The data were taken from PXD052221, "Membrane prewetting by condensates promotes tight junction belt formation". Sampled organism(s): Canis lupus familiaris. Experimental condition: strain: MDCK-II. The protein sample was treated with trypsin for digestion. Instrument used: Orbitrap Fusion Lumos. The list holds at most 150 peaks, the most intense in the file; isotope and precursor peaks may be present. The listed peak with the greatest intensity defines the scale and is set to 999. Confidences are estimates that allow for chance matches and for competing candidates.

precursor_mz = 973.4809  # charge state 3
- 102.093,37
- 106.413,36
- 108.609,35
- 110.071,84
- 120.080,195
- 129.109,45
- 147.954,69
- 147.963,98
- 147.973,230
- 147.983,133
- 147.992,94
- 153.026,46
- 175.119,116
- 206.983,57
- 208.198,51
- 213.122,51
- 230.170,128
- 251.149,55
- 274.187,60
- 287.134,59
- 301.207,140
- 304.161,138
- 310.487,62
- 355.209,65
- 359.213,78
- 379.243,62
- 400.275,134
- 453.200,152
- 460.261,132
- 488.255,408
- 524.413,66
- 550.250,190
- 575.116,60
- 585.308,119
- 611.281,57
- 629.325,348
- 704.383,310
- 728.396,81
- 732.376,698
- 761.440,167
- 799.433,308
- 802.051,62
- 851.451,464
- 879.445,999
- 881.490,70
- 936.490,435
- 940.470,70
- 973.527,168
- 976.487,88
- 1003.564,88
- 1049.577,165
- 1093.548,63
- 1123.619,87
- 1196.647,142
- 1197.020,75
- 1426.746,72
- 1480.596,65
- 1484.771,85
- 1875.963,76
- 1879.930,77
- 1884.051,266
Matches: {"[TMT6plex]-EEPFFPPPEEFM[Oxidation]FIHAVPVEER": 0.99}
Modifications: a TMT 6/10/11-plex tag on the N-terminus and oxidation on M12; Formula: C135[13C]4H197N28[15N]O38S; Intensity explained: 65%; From protein: Heterogeneous nuclear ribonucleoprotein U-like protein 2 (HNRNPUL2, A0A8C0T321); Neutral mass: 2917.421 Da
Identified fragments: 110.071 immonium H, 120.080 immonium F, 175.119 y1, 230.170 tag ion, 251.149 internal-IH, 287.134 y2-NH3, 304.161 y2, 359.213 b1, 453.200 internal-PPEE, 460.261 a2, 488.255 b2, 550.250 internal-PPPEE, 585.308 b3, 629.325 y5, 704.383 a4, 728.396 y6, 732.376 b4, 799.433 y7, 851.451 a5, 879.445 b5, 936.490 y8, 1049.577 y9, 1196.647 y10, 1426.746 y12-CH4SO